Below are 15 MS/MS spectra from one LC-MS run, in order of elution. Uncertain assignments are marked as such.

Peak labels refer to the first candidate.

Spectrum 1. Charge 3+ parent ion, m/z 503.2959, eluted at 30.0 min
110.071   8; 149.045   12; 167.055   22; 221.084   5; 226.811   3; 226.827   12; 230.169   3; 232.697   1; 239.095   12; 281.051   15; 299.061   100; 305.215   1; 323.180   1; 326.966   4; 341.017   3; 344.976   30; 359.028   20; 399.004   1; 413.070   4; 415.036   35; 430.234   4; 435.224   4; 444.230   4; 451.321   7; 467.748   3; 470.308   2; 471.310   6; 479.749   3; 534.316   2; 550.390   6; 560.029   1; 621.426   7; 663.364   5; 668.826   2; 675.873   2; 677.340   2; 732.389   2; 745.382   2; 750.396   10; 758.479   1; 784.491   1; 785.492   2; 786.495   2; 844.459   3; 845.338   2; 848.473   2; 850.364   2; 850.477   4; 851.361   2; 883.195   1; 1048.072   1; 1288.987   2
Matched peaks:
| m/z | ion |
|---|---|
| 110.071 | imm. H |
| 305.215 | intact tag |
| 435.224 | b5-H2O++ |
| 444.230 | b5++ |
| 451.321 | y1 |
| 479.749 | b6++ |
| 534.316 | b2 |
| 550.390 | y2 |
| 621.426 | y3 |
| 663.364 | b3 |
| 732.389 | b4-H2O |
| 750.396 | b4 |
| 758.479 | y4 |
Call: (+304.21)-QTESHAVK(+304.21) (confidence 0.90)
PTMs: a TMTpro tag on the N-terminus and a TMTpro tag on K8
Precursor error: +0.5 ppm
Bonds covered: 6 of 7
Precursor neutral mass: 1506.866 Da

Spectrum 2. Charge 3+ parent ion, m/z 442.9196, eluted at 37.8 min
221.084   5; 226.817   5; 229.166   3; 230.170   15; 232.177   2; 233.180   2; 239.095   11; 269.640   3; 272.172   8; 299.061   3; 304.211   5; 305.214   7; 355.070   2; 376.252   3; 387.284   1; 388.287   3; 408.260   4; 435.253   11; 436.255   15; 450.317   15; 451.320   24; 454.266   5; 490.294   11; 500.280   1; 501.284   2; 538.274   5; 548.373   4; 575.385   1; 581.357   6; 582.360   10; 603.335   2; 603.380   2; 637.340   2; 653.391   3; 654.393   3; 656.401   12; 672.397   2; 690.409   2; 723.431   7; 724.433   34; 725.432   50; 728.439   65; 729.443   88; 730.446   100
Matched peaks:
| m/z | ion |
|---|---|
| 269.640 | y4++ |
| 272.172 | y2 |
| 305.214 | intact tag |
| 376.252 | b1 |
| 490.294 | b2 |
| 538.274 | y4 |
| 575.385 | a3 |
| 603.380 | b3 |
| 637.340 | y5 |
| 672.397 | b4-H2O |
| 690.409 | b4 |
Call: (+304.21)-ANISVHEPR (confidence 0.90)
PTMs: a TMTpro tag on the N-terminus
Precursor error: -0.5 ppm
Bonds covered: 6 of 8
Precursor neutral mass: 1325.737 Da

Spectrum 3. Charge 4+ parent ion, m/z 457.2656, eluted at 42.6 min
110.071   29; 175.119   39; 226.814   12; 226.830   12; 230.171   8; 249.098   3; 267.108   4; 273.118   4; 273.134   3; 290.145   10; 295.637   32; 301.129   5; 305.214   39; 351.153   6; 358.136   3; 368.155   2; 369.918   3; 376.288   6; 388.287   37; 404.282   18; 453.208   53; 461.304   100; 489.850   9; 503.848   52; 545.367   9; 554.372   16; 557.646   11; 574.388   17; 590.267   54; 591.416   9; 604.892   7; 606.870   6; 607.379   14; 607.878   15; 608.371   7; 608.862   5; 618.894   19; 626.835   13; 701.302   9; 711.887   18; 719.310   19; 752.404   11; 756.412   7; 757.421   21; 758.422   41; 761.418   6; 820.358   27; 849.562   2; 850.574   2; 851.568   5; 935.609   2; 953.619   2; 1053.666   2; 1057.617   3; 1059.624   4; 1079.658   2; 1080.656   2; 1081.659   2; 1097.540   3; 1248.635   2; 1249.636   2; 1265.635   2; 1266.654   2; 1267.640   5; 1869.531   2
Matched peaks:
| m/z | ion |
|---|---|
| 110.071 | imm. H |
| 175.119 | y1 |
| 249.098 | int. EH-H2O |
| 267.108 | int. EH |
| 273.118 | y2-NH3 |
| 273.134 | int. HY-CO |
| 290.145 | y2 |
| 295.637 | y4++ |
| 301.129 | int. HY |
| 305.214 | intact tag |
| 351.153 | y5-H2O++ |
| 368.155 | int. TEH |
| 376.288 | a1 |
| 404.282 | b1 |
| 453.208 | y3 |
| 461.304 | b2 |
| 503.848 | b4++ |
| 545.367 | b5-H2O++ |
| 554.372 | b5++ |
| 574.388 | b3 |
| 590.267 | y4 |
| 618.894 | b6++ |
| 626.835 | y7++ |
| 701.302 | y5-H2O |
| 711.887 | y9++ |
| 719.310 | y5 |
| 820.358 | y6 |
Call: (+304.21)-VGLK(+304.21)TEHYDR (confidence 0.99)
PTMs: a TMTpro tag on the N-terminus and a TMTpro tag on K4
Precursor error: -0.6 ppm
Bonds covered: 9 of 9
Precursor neutral mass: 1825.033 Da

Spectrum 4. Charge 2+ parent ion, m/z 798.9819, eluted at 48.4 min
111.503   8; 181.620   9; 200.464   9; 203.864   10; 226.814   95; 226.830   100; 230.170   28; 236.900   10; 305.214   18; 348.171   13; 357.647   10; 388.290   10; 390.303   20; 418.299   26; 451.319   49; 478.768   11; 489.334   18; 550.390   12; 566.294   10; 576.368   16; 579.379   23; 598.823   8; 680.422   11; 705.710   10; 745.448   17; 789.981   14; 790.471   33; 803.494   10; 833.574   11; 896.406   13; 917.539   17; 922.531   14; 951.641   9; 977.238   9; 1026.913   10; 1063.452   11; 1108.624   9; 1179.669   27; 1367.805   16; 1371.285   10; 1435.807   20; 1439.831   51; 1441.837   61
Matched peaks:
| m/z | ion |
|---|---|
| 305.214 | intact tag |
| 390.303 | a1 |
| 418.299 | b1 |
| 451.319 | y1 |
| 489.334 | b2 |
| 576.368 | b3 |
| 579.379 | y2 |
| 680.422 | y3 |
| 789.981 | prec-H2O++ |
| 790.471 | prec-NH3++ |
| 803.494 | b5 |
| 917.539 | b6 |
| 922.531 | y5 |
| 1108.624 | y7 |
| 1179.669 | y8 |
Call: (+304.21)-IASVQNTQK(+304.21) (confidence 0.99)
PTMs: a TMTpro tag on the N-terminus and a TMTpro tag on K9
Precursor error: +0.0 ppm
Bonds covered: 8 of 8
Precursor neutral mass: 1595.949 Da

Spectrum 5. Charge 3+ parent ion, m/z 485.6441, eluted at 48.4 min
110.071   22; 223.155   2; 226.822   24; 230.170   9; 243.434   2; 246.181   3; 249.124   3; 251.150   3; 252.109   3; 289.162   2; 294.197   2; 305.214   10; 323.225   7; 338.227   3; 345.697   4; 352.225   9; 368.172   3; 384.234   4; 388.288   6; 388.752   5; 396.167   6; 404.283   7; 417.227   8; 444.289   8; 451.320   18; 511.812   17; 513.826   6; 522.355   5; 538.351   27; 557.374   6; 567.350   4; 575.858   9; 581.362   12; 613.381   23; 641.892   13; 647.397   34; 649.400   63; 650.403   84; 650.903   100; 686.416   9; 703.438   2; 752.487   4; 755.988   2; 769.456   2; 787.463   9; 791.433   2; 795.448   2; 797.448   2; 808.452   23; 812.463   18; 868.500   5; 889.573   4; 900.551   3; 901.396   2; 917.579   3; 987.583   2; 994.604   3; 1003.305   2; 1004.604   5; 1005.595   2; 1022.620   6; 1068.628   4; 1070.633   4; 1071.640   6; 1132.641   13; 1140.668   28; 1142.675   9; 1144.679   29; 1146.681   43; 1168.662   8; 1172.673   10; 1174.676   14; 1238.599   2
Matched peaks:
| m/z | ion |
|---|---|
| 305.214 | intact tag |
| 352.225 | b3++ |
| 451.320 | y1 |
| 538.351 | y2 |
| 557.374 | b2-NH3 |
| 686.416 | b3-NH3 |
| 703.438 | b3 |
| 752.487 | y4 |
| 787.463 | b4-NH3 |
| 889.573 | a5 |
| 900.551 | b5-NH3 |
| 917.579 | b5 |
| 987.583 | b6-NH3 |
| 994.604 | y6 |
| 1004.604 | b6 |
Call: (+304.21)-RLETLSK(+304.21) (confidence 0.80)
Precursor neutral mass: 1453.910 Da

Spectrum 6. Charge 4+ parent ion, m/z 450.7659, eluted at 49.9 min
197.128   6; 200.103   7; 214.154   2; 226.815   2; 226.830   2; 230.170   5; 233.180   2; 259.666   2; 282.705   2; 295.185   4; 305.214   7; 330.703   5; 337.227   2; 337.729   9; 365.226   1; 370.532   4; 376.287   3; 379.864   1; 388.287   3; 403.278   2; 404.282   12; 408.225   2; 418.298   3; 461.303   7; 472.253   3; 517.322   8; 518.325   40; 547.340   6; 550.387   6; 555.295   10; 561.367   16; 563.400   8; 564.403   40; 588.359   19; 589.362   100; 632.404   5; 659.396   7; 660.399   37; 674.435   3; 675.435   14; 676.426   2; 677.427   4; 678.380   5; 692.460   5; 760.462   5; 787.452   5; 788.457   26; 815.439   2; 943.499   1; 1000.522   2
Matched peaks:
| m/z | ion |
|---|---|
| 305.214 | intact tag |
| 379.864 | b7+++ |
| 408.225 | b4++ |
| 418.298 | b1 |
| 472.253 | b5++ |
| 547.340 | b2 |
| 550.387 | y2 |
| 678.380 | b3 |
| 815.439 | b4 |
| 943.499 | b5 |
| 1000.522 | b6 |
Call: (+304.21)-LEMHQGHLVK(+304.21) (confidence 0.90)
PTMs: a TMTpro tag on the N-terminus and a TMTpro tag on K10
Precursor error: -1.6 ppm
Bonds covered: 8 of 9
Precursor neutral mass: 1799.034 Da
Looks chimeric with: (+304.21)-VGGAAQIK(+304.21) (3+), giving b2 461.303, b3 518.325, y2 564.403, b4 589.362, b5 660.399, y3 692.460, b6 788.457

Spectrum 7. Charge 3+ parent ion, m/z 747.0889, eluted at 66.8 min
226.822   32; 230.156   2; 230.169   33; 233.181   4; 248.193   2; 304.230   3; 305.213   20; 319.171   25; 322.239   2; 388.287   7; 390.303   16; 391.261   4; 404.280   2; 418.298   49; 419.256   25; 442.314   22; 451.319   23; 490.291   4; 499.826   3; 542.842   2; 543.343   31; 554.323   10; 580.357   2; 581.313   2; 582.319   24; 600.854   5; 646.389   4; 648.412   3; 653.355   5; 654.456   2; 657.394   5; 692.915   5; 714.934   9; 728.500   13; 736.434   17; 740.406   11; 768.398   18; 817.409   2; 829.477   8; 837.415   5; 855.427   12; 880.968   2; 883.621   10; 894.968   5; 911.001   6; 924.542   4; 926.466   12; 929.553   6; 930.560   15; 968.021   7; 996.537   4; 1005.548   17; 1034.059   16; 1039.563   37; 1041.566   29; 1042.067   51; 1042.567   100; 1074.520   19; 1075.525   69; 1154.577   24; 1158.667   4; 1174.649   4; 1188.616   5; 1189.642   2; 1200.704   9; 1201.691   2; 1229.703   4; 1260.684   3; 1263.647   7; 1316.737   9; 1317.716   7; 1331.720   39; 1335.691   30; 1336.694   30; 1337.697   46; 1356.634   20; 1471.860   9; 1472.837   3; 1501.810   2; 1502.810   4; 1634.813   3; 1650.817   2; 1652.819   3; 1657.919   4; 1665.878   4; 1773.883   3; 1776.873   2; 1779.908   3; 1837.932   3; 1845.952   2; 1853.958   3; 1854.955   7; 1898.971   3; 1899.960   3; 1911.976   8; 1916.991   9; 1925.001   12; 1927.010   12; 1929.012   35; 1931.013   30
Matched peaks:
| m/z | ion |
|---|---|
| 305.213 | intact tag |
| 391.261 | a1 |
| 419.256 | b1 |
| 442.314 | y2++ |
| 451.319 | y1 |
| 499.826 | y3++ |
| 543.343 | y4++ |
| 554.323 | a2 |
| 582.319 | b2 |
| 600.854 | y5++ |
| 657.394 | y6++ |
| 692.915 | y7++ |
| 736.434 | y8++ |
| 740.406 | a3 |
| 768.398 | b3 |
| 829.477 | y9++ |
| 837.415 | b4-H2O |
| 855.427 | b4 |
| 883.621 | y2 |
| 894.968 | b10++ |
| 911.001 | y10++ |
| 926.466 | b5 |
| 1039.563 | b6 |
| 1154.577 | b7 |
| 1200.704 | y5 |
| 1356.634 | b9 |
| 1471.860 | y8 |
| 1657.919 | y9 |
Call: (+304.21)-NYWSALDSDK(+304.21)K(+304.21) (confidence 0.99)
PTMs: a TMTpro tag on the N-terminus, a TMTpro tag on K10 and a TMTpro tag on K11
Precursor error: -0.8 ppm
Bonds covered: 10 of 10
Precursor neutral mass: 2238.245 Da
Looks chimeric with: (+304.21)-LPMTPITDSGR (2+), giving y3 319.171, b3 646.389, y10 1074.520, b9 1260.684

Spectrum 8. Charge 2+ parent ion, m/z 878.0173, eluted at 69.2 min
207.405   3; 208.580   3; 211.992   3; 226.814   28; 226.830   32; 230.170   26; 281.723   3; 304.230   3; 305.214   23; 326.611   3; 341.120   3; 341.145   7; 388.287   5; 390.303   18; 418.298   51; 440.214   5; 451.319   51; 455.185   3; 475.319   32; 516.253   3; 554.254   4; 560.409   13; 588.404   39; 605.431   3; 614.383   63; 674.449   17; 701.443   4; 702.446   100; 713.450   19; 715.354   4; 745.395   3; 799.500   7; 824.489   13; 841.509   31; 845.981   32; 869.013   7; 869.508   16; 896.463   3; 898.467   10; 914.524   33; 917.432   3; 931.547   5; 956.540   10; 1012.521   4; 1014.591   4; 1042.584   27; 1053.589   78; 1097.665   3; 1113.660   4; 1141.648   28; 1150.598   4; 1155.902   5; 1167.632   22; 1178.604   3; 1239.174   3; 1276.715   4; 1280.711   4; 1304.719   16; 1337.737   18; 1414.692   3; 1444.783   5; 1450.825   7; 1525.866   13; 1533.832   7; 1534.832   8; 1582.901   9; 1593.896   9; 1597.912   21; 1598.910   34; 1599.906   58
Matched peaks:
| m/z | ion |
|---|---|
| 305.214 | intact tag |
| 341.145 | int. PDQ |
| 390.303 | a1 |
| 418.298 | b1 |
| 440.214 | int. LNPD |
| 451.319 | y1 |
| 455.185 | int. NPDQ |
| 475.319 | b2 |
| 560.409 | a3 |
| 588.404 | b3 |
| 614.383 | y2 |
| 674.449 | a4 |
| 702.446 | b4 |
| 713.450 | y3 |
| 799.500 | b5 |
| 824.489 | y4-NH3 |
| 841.509 | y4 |
| 869.013 | prec-H2O++ |
| 869.508 | prec-NH3++ |
| 914.524 | b6 |
| 956.540 | y5 |
| 1014.591 | a7 |
| 1042.584 | b7 |
| 1053.589 | y6 |
| 1113.660 | a8 |
| 1141.648 | b8 |
| 1150.598 | y7-NH3 |
| 1167.632 | y7 |
| 1276.715 | a9 |
| 1280.711 | y8 |
| 1304.719 | b9 |
| 1337.737 | y9 |
Call: (+304.21)-LGLNPDQVYK(+304.21) (confidence 0.99)
PTMs: a TMTpro tag on the N-terminus and a TMTpro tag on K10
Precursor error: -1.3 ppm
Bonds covered: 9 of 9
Precursor neutral mass: 1754.020 Da

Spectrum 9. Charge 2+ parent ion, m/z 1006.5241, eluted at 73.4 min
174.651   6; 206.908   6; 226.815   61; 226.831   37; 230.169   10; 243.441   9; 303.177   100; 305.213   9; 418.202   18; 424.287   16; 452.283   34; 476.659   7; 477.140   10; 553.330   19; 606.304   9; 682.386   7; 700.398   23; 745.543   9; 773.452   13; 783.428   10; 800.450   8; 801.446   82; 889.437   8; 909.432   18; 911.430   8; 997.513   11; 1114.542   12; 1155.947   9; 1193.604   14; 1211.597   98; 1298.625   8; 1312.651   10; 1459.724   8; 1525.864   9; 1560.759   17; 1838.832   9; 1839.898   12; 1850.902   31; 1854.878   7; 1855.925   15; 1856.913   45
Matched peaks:
| m/z | ion |
|---|---|
| 303.177 | y2 |
| 305.213 | intact tag |
| 418.202 | y3 |
| 424.287 | a1 |
| 452.283 | b1 |
| 553.330 | b2 |
| 606.304 | y11++ |
| 682.386 | b3-H2O |
| 700.398 | b3 |
| 773.452 | a4 |
| 783.428 | b4-H2O |
| 801.446 | b4 |
| 889.437 | y8 |
| 997.513 | prec-H2O++ |
| 1114.542 | y10 |
| 1193.604 | y11-H2O |
| 1211.597 | y11 |
| 1312.651 | y12 |
| 1459.724 | y13 |
| 1560.759 | y14 |
Call: (+304.21)-FTFTPPQGVTVDDQR (confidence 0.99)
PTMs: a TMTpro tag on the N-terminus
Precursor error: +0.1 ppm
Bonds covered: 8 of 14
Precursor neutral mass: 2011.034 Da

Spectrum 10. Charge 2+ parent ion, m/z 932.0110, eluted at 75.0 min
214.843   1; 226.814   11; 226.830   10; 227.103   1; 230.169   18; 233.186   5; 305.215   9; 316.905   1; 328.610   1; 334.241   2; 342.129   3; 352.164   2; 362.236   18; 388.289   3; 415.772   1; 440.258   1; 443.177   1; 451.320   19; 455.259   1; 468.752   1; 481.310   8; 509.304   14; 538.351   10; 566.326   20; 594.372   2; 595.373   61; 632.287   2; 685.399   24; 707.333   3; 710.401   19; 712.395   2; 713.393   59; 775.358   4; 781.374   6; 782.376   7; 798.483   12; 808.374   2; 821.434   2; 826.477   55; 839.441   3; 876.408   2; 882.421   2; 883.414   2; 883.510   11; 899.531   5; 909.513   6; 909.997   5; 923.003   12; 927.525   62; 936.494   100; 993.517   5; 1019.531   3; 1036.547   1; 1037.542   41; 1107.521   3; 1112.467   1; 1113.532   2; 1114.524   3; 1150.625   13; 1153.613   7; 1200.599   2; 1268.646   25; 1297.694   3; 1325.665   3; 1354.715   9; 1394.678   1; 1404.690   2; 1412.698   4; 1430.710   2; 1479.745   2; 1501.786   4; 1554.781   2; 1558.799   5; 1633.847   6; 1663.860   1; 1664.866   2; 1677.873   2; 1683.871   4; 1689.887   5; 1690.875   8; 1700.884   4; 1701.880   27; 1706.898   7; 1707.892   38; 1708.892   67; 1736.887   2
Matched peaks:
| m/z | ion |
|---|---|
| 227.103 | int. PE |
| 305.215 | intact tag |
| 334.241 | a1 |
| 342.129 | int. PED |
| 352.164 | int. FGF |
| 362.236 | b1 |
| 443.177 | int. TPED |
| 451.320 | y1 |
| 468.752 | y6++ |
| 481.310 | a2 |
| 509.304 | b2 |
| 538.351 | y2 |
| 566.326 | b3 |
| 595.373 | y3 |
| 685.399 | a4 |
| 710.401 | y4 |
| 713.393 | b4 |
| 798.483 | a5 |
| 821.434 | y5-H2O |
| 826.477 | b5 |
| 839.441 | y5 |
| 899.531 | a6 |
| 909.513 | b6-H2O |
| 923.003 | prec-H2O++ |
| 927.525 | b6 |
| 936.494 | y6 |
| 1019.531 | y7-H2O |
| 1037.542 | y7 |
| 1150.625 | y8 |
| 1153.613 | b8 |
| 1268.646 | b9 |
| 1297.694 | y9 |
| 1325.665 | b10 |
| 1354.715 | y10 |
| 1394.678 | b11-H2O |
| 1412.698 | b11 |
| 1501.786 | y11 |
Call: (+304.21)-GFGFITPEDGSK(+304.21) (confidence 0.99)
PTMs: a TMTpro tag on the N-terminus and a TMTpro tag on K12
Precursor error: +0.2 ppm
Bonds covered: 11 of 11
Precursor neutral mass: 1862.007 Da

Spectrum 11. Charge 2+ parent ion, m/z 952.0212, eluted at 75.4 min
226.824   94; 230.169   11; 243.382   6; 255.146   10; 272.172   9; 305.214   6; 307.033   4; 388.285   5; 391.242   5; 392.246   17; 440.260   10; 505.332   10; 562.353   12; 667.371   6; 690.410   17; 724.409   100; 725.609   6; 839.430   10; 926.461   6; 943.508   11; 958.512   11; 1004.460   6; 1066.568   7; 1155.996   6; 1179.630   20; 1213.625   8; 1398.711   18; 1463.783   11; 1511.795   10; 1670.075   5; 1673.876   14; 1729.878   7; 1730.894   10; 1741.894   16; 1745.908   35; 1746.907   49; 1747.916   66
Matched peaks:
| m/z | ion |
|---|---|
| 255.146 | y2-NH3 |
| 272.172 | y2 |
| 305.214 | intact tag |
| 392.246 | b1 |
| 440.260 | y4 |
| 505.332 | b2 |
| 562.353 | b3 |
| 690.410 | b4 |
| 724.409 | y7 |
| 839.430 | y8 |
| 943.508 | prec-NH3++ |
| 1066.568 | y10 |
| 1179.630 | b8 |
| 1213.625 | y11 |
| 1398.711 | y13 |
| 1463.783 | b11 |
| 1511.795 | y14 |
Call: (+304.21)-SLGQFNLDGINPAPR (confidence 0.99)
PTMs: a TMTpro tag on the N-terminus
Precursor error: -0.3 ppm
Bonds covered: 9 of 14
Precursor neutral mass: 1902.028 Da

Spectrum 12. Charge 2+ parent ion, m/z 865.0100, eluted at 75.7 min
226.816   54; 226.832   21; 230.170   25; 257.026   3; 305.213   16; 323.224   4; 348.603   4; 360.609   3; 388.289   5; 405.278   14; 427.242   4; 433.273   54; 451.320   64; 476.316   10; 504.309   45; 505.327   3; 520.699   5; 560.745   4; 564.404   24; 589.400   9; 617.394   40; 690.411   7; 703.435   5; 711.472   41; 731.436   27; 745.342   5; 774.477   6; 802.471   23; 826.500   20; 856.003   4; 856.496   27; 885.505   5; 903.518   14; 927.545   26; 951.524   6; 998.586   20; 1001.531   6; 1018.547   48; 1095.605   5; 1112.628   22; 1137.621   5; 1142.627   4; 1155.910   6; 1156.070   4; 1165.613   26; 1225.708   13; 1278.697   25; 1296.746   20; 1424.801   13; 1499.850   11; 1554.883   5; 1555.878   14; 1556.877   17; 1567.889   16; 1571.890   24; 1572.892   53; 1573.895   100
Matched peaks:
| m/z | ion |
|---|---|
| 305.213 | intact tag |
| 405.278 | a1 |
| 433.273 | b1 |
| 451.320 | y1 |
| 476.316 | a2 |
| 504.309 | b2 |
| 564.404 | y2 |
| 589.400 | a3 |
| 617.394 | b3 |
| 711.472 | y3 |
| 731.436 | b4 |
| 774.477 | a5 |
| 802.471 | b5 |
| 826.500 | y4 |
| 856.003 | prec-H2O++ |
| 856.496 | prec-NH3++ |
| 885.505 | b6-H2O |
| 903.518 | b6 |
| 927.545 | y5 |
| 998.586 | y6 |
| 1018.547 | b7 |
| 1095.605 | y7-NH3 |
| 1112.628 | y7 |
| 1137.621 | a8 |
| 1165.613 | b8 |
| 1225.708 | y8 |
| 1278.697 | b9 |
| 1296.746 | y9 |
Call: (+304.21)-QALNATDFLK(+304.21) (confidence 0.99)
PTMs: a TMTpro tag on the N-terminus and a TMTpro tag on K10
Precursor error: -0.7 ppm
Bonds covered: 9 of 9
Precursor neutral mass: 1728.005 Da

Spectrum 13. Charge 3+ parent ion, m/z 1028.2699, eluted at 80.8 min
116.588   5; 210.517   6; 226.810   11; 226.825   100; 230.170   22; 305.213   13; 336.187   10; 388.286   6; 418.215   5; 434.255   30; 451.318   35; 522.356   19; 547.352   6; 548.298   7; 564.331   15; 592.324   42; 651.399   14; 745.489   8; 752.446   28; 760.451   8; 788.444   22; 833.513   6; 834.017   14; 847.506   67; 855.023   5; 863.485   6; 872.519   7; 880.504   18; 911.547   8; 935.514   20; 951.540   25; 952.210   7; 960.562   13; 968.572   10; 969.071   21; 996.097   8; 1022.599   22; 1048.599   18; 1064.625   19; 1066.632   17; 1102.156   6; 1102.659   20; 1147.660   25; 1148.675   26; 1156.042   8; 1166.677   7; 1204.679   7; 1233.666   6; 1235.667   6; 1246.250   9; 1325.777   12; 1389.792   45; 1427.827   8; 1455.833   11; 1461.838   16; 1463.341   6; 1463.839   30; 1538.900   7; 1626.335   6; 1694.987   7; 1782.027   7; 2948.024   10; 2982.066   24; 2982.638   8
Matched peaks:
| m/z | ion |
|---|---|
| 305.213 | intact tag |
| 434.255 | b1 |
| 451.318 | y1 |
| 522.356 | y2 |
| 547.352 | int. GGK(+304.21) |
| 564.331 | a3 |
| 592.324 | b3 |
| 651.399 | y3 |
| 752.446 | y4 |
| 760.451 | a5 |
| 788.444 | b5 |
| 847.506 | b11++ |
| 863.485 | y5-NH3 |
| 880.504 | y5 |
| 911.547 | y11++ |
| 935.514 | b6 |
| 951.540 | y6 |
| 960.562 | b13++ |
| 968.572 | y13++ |
| 969.071 | y13++ isotope |
| 1022.599 | prec-NH3+++ |
| 1048.599 | b7 |
| 1064.625 | y7 |
| 1066.632 | b15++ |
| 1102.156 | b16++ |
| 1147.660 | b8 |
| 1204.679 | b9 |
| 1246.250 | y18++ |
| 1389.792 | y10 |
Call: (+304.21)-EGTPVFLVGGK(+304.21)PEVLAQTEAK(+304.21) (confidence 0.99)
PTMs: a TMTpro tag on the N-terminus, a TMTpro tag on K11 and a TMTpro tag on K21
Precursor error: -0.6 ppm
Bonds covered: 17 of 20
Precursor neutral mass: 3081.788 Da

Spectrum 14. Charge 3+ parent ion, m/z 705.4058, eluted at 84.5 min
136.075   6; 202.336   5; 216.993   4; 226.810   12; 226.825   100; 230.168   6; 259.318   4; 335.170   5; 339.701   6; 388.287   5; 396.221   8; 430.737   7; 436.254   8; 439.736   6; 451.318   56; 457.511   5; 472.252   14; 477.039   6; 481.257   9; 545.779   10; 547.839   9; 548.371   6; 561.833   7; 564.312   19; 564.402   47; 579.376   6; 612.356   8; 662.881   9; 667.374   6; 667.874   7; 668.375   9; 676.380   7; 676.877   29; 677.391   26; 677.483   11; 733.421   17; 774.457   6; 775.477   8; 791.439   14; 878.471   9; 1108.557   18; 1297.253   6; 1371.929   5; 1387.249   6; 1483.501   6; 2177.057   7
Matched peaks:
| m/z | ion |
|---|---|
| 436.254 | b1 |
| 451.318 | y1 |
| 564.312 | b2 |
| 564.402 | y2 |
| 677.391 | b3 |
| 677.483 | y3 |
| 791.439 | b4 |
| 878.471 | b5 |
| 1108.557 | b7 |
Call: (+304.21)-MQLNSTEISELIK(+304.21) (confidence 0.99)
PTMs: a TMTpro tag on the N-terminus and a TMTpro tag on K13
Precursor error: +0.3 ppm
Bonds covered: 9 of 12
Precursor neutral mass: 2113.196 Da

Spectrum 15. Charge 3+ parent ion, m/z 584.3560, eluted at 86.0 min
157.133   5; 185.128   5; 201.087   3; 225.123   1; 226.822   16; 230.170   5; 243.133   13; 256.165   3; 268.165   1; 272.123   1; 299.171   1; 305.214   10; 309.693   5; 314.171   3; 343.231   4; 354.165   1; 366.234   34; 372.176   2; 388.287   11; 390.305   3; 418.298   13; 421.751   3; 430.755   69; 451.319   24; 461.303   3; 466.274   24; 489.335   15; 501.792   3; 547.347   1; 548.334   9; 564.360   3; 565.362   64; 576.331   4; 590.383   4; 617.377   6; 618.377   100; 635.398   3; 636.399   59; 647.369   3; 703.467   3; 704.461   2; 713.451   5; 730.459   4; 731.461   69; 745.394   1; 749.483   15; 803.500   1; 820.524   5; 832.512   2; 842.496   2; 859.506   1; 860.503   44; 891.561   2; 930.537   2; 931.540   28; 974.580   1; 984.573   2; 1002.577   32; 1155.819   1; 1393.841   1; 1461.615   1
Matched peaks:
| m/z | ion |
|---|---|
| 157.133 | int. AL-CO |
| 185.128 | int. AL |
| 201.087 | int. AE |
| 225.123 | int. EL-H2O |
| 243.133 | int. EL |
| 256.165 | int. AAL |
| 272.123 | int. EAA |
| 299.171 | int. LAN |
| 305.214 | intact tag |
| 314.171 | int. AEL |
| 354.165 | int. ELE-H2O |
| 372.176 | int. ELE |
| 390.305 | a1 |
| 418.298 | b1 |
| 451.319 | y1 |
| 489.335 | b2 |
| 548.334 | y2-NH3 |
| 565.362 | y2 |
| 590.383 | a3 |
| 618.377 | b3 |
| 636.399 | y3 |
| 703.467 | a4 |
| 713.451 | b4-H2O |
| 731.461 | b4 |
| 749.483 | y4 |
| 803.500 | y5-NH3 |
| 820.524 | y5 |
| 832.512 | a5 |
| 842.496 | b5-H2O |
| 860.503 | b5 |
| 891.561 | y6 |
| 931.540 | b6 |
| 974.580 | a7 |
| 984.573 | b7-H2O |
| 1002.577 | b7 |
Call: (+304.21)-IAELEAALANK(+304.21) (confidence 0.99)
PTMs: a TMTpro tag on the N-terminus and a TMTpro tag on K11
Precursor error: -1.4 ppm
Bonds covered: 10 of 10
Precursor neutral mass: 1750.046 Da

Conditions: Digestion enzyme: trypsin. Recorded on Orbitrap Fusion Lumos.